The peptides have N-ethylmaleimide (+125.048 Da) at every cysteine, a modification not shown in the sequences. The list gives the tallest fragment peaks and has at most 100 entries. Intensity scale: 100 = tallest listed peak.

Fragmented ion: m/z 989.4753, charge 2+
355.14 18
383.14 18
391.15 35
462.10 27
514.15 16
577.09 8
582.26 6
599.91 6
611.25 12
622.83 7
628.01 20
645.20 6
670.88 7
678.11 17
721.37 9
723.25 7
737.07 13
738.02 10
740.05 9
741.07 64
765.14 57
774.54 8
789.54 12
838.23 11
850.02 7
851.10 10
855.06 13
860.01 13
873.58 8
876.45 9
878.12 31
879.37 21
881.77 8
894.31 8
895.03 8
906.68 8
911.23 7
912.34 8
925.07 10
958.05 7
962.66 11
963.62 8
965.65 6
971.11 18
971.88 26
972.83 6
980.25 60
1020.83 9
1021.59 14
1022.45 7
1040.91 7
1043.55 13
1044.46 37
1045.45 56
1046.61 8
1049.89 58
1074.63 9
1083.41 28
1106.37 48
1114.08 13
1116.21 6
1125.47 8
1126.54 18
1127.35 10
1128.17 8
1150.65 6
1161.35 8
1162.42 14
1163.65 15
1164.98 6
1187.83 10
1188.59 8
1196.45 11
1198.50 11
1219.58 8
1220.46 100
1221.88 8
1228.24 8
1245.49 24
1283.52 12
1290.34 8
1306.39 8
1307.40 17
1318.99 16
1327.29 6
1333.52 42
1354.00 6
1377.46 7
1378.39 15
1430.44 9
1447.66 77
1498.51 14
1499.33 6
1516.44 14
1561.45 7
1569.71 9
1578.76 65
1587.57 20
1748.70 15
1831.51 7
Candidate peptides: {"QTGIMNLNCLSTDAPFK": "99%"}
Monoisotopic mass: 1976.9336 Da; Explained intensity: 41%; Cleavages seen: 11 of 16; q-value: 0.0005; Measured neutral mass: 1976.936 Da; Residues the ladder does not order: Q1-T2, G3-I4, C9-L10, P15-K17
Assignments: 391.15 is y3 | 462.10 is y4 | 577.09 is y5 | 678.11 is y6 | 765.14 is y7 | 1106.37 is y9 | 1220.46 is y10 | 1333.52 is y11 | 1447.66 is y12 | 1578.76 is y13 | 1748.70 is y15 | 645.20 is b6 | 1516.44 is b13 | 1587.57 is b14 | 383.14 is b4-NH3 | 514.15 is b5-NH3 | 1083.41 is b9-NH3 | 1196.45 is b10-NH3 | 1283.52 is b11-NH3 | 1498.51 is b13-H2O | 980.25 is parent-H2O++ | 1499.33 is b13-H2O M+1

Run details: Digested with trypsin. Instrument: Orbitrap Fusion Lumos (fragmentation by CID). Fragment tolerance: 0.5 m/z.